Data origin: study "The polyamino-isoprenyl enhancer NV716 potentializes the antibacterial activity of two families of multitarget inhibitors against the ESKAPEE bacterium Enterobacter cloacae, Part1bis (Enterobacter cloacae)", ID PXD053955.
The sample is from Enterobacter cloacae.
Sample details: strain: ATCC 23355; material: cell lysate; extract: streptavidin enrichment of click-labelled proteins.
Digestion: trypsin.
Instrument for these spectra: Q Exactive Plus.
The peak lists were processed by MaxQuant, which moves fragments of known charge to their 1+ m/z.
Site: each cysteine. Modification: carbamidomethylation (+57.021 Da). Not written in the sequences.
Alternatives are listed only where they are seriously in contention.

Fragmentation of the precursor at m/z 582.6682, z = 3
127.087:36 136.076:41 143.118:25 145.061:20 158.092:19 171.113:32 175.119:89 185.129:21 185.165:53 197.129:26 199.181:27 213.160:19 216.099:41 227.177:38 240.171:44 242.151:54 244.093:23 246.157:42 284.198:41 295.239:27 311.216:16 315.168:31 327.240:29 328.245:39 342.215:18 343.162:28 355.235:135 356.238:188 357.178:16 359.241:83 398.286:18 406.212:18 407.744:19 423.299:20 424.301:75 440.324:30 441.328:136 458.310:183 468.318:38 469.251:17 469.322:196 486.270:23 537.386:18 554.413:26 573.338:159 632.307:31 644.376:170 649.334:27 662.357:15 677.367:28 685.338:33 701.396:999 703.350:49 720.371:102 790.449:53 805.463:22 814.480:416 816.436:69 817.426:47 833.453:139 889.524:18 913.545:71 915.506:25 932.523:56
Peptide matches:
  SGAVK[Carbamyl]YALVIGADVLAR [90%]
Modifications: carbamylation on K5
Molecular formula: C78H132N22O23
Monoisotopic mass: 1744.9836 Da
Precursor mass error: -0.5 ppm
Share of listed intensity explained: 68%
Backbone bonds with an ion: 15 of 16
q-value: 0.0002
From protein: Beta-ketoacyl-[acyl-carrier-protein] synthase III (fabH, A0ABD0BL16)
Position in protein: 128-144
Organism: Enterobacter cloacae
Residues whose order the peaks leave open: S1-G2
Assignments: 175.119 y1+; 246.157 y2+; 359.241 y3+; 458.310 y4+; 573.338 y5+; 644.376 y6+; 701.396 y7+; 814.480 y8+; 407.744 y8++; 913.545 y9+; 145.061 b2+; 216.099 b3+; 315.168 b4+; 486.270 b5+; 649.334 b6+; 720.371 b7+; 833.453 b8+; 932.523 b9+; 158.092 y1-NH3+; 342.215 y3-NH3+; 632.307 b6-NH3+; 703.350 b7-NH3+; 805.463 a8+; 143.118 int AV-CO; 171.113 int AV; 185.129 int AL; 185.165 int LV-CO; 213.160 int LV; 242.151 int IGA; 244.093 int GAD; 284.198 int ALV; 343.162 int GADV; 357.178 int IGAD; 406.212 int K[Carbamyl]YA; 136.076 immonium Y